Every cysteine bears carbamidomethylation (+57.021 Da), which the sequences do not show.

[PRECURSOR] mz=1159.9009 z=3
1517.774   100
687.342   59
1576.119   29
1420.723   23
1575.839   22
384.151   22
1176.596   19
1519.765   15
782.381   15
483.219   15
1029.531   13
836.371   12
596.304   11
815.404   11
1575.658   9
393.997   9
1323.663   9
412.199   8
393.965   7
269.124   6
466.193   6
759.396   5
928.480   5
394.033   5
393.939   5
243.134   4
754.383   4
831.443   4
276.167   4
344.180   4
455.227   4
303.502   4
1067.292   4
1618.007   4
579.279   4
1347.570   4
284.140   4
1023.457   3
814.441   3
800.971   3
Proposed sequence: (+42.01)-SLTPGNDVIWPWQYNFPPFFTLQPNAETR - 0.90
Chemical formula: C165H229N39O45; Explained intensity: 67%; Bonds covered: 11 of 28; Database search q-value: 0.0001; Source protein: Vacuolar protein-sorting-associated protein 25 (G4LXB4); Protein positions: 2-30; Order not shown by the fragments: S1-L2, P4-F16, P24-E27, T28-R29
Marked peaks:
276.167,y2
687.342,y6
815.404,y7
928.480,y8
1029.531,y9
1176.596,y10
1323.663,y11
1420.723,y12
1517.774,y13
759.396,y13++
243.134,b2
344.180,b3
269.124,int PGN
284.140,int WP
384.151,int PGND
412.199,int PWQ
483.219,int PGNDV
596.304,int PGNDVI
836.371,int PWQYNF

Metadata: Organism of origin: Schistosoma mansoni. The sample: material: esophageal fragment; time: adult, 45 days after mouse infection. Digestion enzyme: trypsin.